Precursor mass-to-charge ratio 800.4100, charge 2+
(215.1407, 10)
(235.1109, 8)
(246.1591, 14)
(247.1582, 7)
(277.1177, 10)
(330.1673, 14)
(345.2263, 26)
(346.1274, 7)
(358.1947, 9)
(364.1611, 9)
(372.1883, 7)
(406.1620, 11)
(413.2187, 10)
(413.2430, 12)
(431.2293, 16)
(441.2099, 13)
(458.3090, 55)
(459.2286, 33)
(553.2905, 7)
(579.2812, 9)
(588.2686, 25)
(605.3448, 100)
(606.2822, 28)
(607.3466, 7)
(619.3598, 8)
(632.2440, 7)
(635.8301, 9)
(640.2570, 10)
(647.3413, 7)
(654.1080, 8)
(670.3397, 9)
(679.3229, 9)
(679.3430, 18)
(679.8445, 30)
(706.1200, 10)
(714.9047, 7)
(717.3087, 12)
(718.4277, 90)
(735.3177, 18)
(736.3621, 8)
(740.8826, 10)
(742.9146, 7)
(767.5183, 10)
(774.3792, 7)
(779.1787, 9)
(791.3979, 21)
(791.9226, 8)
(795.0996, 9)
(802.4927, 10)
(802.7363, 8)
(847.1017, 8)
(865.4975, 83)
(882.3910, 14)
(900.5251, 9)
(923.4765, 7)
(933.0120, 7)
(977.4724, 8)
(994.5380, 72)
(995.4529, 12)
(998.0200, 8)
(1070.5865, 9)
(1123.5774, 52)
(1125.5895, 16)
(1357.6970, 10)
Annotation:
246.1591: y2
345.2263: y3
458.3090: y4
605.3448: y5
718.4277: y6
865.4975: y7
994.5380: y8
1123.5774: y9
635.8301: y10^2
1357.6970: y11
679.3430: y11^2
330.1673: b3
606.2822: b5
735.3177: b6
882.3910: b7
995.4529: b8
553.2905: y9-18^2
670.3397: y11-18^2
459.2286: b4-18
588.2686: b5-18
717.3087: b6-18
977.4724: b8-18
215.1407: a2
791.3979: p-18^2
277.1177: internal-FE
406.1620: internal-FEE
431.2293: internal-M[+15.9949]LVA
Candidate: Q[+0.9840]LSFEEFIM[+15.9949]LVAR
Match probability: 99%
Modified residues: deamidation on Q1 and oxidation on M9; Elemental formula: C73H114N16O22S; Monoisotopic mass: 1598.8014 Da; Mass error: +2.5 ppm; Bond coverage: 10 of 12; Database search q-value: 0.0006; Protein: Protein S100-A9 (S100A9, P28783); Measured neutral mass: 1598.805 Da

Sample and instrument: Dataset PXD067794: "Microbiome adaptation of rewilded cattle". The sample comes from Bos taurus. The study examines the gut microbiome of a herd of rewilded cattle foraging on forest plants, grasses and seaweeds, using metagenomics, metaproteomics and plant DNA sequencing. Faecal samples from one collection period were analysed by metaproteomics to see which forages are digested and how microbial functions look. Recorded for this sample: material: feces; setting: rewilded free-ranging herd, forest and coastal foraging; extract: microbial cell protein, in-gel tryptic digest. Protease used: trypsin. Mass spectrometer: timsTOF Pro.